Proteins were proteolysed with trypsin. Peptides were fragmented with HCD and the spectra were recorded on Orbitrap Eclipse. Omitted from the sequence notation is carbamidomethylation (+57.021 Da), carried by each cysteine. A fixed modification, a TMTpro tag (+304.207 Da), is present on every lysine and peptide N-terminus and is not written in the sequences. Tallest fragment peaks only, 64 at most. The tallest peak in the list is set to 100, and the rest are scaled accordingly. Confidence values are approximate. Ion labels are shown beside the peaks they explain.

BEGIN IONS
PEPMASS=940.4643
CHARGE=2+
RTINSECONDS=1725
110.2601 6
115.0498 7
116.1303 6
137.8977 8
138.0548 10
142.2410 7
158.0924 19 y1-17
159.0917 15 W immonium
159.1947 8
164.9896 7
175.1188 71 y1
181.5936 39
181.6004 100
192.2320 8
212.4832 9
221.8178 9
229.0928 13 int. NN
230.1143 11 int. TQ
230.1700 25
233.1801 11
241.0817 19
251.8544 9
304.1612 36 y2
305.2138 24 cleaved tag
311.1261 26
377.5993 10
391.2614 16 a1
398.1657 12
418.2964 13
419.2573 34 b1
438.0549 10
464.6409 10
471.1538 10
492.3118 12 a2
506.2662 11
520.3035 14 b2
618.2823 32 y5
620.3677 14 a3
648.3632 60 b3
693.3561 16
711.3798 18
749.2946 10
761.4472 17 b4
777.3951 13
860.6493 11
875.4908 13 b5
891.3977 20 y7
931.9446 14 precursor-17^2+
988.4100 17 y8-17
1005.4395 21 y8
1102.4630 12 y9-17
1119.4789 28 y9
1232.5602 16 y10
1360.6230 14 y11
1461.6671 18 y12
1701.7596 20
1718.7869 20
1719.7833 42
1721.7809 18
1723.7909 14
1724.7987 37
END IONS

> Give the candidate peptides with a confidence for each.
NTQINNSWGQEER (0.99)

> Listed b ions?
b1, b2, b3, b4 and b5.

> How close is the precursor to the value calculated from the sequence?
Using the theoretical m/z of 940.4645, one obtains an error of -0.2 ppm.

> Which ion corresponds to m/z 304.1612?
The ion y2 gives the peak at m/z 304.1612; it corresponds to the last 2 residues (ER), charge 1+.

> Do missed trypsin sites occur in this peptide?
No missed cleavages.